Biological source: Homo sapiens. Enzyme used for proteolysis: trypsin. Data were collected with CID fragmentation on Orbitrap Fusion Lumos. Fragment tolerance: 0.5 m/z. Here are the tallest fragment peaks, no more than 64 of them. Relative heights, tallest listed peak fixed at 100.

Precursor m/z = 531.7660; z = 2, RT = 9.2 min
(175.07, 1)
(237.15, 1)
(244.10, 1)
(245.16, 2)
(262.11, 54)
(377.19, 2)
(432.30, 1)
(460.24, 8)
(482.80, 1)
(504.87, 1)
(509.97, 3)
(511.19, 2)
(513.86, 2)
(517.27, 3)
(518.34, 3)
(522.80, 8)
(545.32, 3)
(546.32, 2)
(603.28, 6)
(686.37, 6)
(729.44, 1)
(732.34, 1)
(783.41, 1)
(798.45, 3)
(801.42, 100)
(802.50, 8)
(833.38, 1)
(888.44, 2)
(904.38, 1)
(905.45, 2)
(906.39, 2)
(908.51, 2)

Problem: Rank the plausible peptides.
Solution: (+229.16)-TEPEDSR
Reliability: fairly high
Lower-ranked matches: n/a

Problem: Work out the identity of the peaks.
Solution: 262.11 = y2, 377.19 = y3, 432.30 = a2, 460.24 = b2, 522.80 = prec-H2O(2+), 603.28 = y5, 686.37 = b4, 783.41 = b5-H2O, 801.42 = b5, 802.50 = b5+i, 888.44 = b6

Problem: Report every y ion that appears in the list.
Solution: y2, y3 and y5.

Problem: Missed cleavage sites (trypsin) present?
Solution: None were missed.

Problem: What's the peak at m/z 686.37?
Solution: m/z 686.37 corresponds to b4, i.e. the first 4 residues (TEPE), charge 1+.

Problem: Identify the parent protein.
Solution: NGFI-A-binding protein 1 (NAB1, Q13506), residues 481 to 487.